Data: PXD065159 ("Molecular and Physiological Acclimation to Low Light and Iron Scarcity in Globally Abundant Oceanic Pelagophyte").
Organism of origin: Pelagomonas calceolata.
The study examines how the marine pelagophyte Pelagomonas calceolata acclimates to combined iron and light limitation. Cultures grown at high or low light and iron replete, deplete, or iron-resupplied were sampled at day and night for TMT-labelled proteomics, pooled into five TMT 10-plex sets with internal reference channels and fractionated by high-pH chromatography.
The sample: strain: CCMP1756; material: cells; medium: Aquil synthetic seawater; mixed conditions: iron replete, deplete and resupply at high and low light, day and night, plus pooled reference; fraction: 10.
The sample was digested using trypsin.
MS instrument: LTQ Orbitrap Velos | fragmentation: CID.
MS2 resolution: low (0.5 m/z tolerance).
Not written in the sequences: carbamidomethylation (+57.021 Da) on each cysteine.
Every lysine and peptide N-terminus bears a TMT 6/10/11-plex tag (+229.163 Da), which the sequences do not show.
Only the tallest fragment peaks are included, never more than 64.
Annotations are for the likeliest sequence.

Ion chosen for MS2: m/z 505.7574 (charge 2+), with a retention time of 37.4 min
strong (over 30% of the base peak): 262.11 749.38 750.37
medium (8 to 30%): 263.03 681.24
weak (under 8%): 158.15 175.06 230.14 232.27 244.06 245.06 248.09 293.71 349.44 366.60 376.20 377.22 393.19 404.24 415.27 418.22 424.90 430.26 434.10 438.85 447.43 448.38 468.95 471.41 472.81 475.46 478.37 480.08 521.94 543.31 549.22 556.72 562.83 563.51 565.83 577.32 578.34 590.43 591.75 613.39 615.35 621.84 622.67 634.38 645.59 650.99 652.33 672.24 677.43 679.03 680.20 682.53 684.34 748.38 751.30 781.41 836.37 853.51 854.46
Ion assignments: 749.38 b5, 262.11 y2, 750.37 b5 isotope, 577.32 b3, 448.38 b2, 175.06 y1, 434.10 y4, 158.15 y1-NH3, 634.38 b4, 578.34 b3 isotope, 244.06 y2-H2O, 836.37 b6
Proposed peptide: FAEGDSR (0.98)
PTMs: only the fixed ones | Elemental formula: C40[13C]4H68N11[15N]O15 | Monoisotopic mass: 1009.5032 Da | Precursor mass error: -2.9 ppm | Observed mass: 1009.500 Da | Residues whose order the peaks leave open: F1-A2